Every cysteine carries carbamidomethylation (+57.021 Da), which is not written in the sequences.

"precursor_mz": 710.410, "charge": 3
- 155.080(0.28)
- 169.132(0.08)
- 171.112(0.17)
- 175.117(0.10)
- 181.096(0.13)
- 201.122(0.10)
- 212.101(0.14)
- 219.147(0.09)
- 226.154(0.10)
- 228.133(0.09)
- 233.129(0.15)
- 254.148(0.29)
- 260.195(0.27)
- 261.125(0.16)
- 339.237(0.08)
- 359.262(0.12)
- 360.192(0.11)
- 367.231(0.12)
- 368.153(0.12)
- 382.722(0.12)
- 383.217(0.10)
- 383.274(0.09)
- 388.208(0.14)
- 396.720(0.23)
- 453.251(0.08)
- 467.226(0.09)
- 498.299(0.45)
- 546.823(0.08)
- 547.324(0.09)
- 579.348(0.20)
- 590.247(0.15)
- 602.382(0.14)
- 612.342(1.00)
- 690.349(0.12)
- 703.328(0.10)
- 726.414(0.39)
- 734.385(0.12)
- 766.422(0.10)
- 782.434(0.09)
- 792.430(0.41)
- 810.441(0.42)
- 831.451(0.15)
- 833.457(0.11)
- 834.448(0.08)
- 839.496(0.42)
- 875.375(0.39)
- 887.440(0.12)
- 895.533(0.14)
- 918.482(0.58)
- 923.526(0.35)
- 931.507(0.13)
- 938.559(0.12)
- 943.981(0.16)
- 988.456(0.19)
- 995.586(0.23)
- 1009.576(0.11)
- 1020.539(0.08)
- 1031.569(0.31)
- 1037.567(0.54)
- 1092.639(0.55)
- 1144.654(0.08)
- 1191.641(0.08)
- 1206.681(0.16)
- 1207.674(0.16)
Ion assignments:
* 260.195 = y2 +LK
* 359.262 = y3 +V
* 579.348 = y5 +GY
* 726.414 = y6 +F
* 839.496 = y7 +I
* 938.559 = y8 +V
* 995.586 = y9 +G
* 1092.639 = y10 +P
* 546.823 = y10^2
* 1206.681 = y11 +N
* 383.274 = b3 +RII
* 498.299 = b4 +D
* 612.342 = b5 +N
* 810.441 = b7 +PT
* 923.526 = b8 +L
* 1037.567 = b9 +N
* 1191.641 = b11 +PG
* 792.430 = b7-H2O
* 396.720 = b7-H2O^2
* 1020.539 = b9-NH3
* 895.533 = a8
* 1009.576 = a9
* 155.080 = PG internal
* 212.101 = NP internal
* 228.133 = LN internal
* 254.148 = PGV internal
* 367.231 = PGVI internal
* 467.226 = FGYV internal
* 547.324 = y10^2 13C
* 1207.674 = y11 13C
Possible peptides:
1. RIIDNPTLNPGVIFGYVLK, probability 99%
Chemical formula: C100H161N25O26
Calculated mass: 2128.2045 Da
Explained intensity: 61%
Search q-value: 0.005
Neutral mass: 2128.208 Da
Cleavage: one end was not made by the enzyme
Order taken from the database: R1-I3, P6-T7, G15-Y16, L18-K19

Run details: Digestion: trypsin. MS instrument: Q Exactive.